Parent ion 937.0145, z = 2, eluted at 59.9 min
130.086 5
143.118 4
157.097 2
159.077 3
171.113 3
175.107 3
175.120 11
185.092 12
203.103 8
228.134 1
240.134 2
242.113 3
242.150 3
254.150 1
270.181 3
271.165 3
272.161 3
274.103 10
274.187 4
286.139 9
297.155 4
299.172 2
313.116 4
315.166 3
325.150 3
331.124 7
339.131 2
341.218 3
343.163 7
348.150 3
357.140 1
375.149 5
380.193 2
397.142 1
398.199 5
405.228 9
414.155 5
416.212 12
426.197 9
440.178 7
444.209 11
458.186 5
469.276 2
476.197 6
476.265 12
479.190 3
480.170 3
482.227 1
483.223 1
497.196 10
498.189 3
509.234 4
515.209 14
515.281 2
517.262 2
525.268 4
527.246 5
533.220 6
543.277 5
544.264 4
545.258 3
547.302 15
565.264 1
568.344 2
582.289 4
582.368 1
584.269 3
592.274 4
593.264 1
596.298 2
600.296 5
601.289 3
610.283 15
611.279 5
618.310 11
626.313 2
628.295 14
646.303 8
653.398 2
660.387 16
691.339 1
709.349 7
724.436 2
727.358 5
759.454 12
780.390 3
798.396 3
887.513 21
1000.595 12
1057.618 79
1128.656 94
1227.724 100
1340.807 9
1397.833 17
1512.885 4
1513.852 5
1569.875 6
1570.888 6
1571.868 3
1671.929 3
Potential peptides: {"TTTGDGIVAGLQVLAAMVR": "secure, 99%"}
PTMs: none
Elemental formula: C80H141N23O26S
Mass error: +0.3 ppm
Backbone bonds with an ion: 16 of 18
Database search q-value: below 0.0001
Neutral mass: 1872.014 Da
Order not shown by the fragments: G4-D5
Fragment ions: 1227.724 is y12+, 1128.656 is y11+, 1057.618 is y10+, 887.513 is y8+, 1397.833 is y14+, 660.387 is y6+, 547.302 is y5+, 628.295 is b7-H2O+, 515.209 is b6-H2O+, 759.454 is y7+, 185.092 is b2-H2O+, 476.265 is y4+, 1000.595 is y9+, 175.120 is y1+, 618.310 is a7+, 274.103 is internal TGD, 286.139 is b3-H2O+, 405.228 is y3+, 1340.807 is y13+, 646.303 is b7+, 203.103 is b2+, 331.124 is internal TGDG, 343.163 is b4-H2O+, 1570.888 is y16+ 13C, 1569.875 is y16+, 476.197 is b5+, 533.220 is b6+, 375.149 is internal TTGD, 458.186 is b5-H2O+, 727.358 is b8-H2O+, 274.187 is y2+, 143.118 is internal GI-CO, 159.077 is internal TG, 175.107 is a2+, 270.181 is internal GIV, 341.218 is internal LQV, 171.113 is internal GI, 242.150 is internal LQ, 798.396 is b9-H2O+, 299.172 is internal GLQ, 228.134 is internal QV

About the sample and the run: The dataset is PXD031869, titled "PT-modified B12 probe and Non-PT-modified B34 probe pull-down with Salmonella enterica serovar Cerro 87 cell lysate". Derived from Salmonella enterica subsp. enterica serovar Cerro. Sample conditions: strain: Cerro 87; material: cell lysate pull-down; medium: LB; treatment: PT-modified DNA probe B12 pull-down. The protease here was trypsin. For these measurements the instrument was Q Exactive.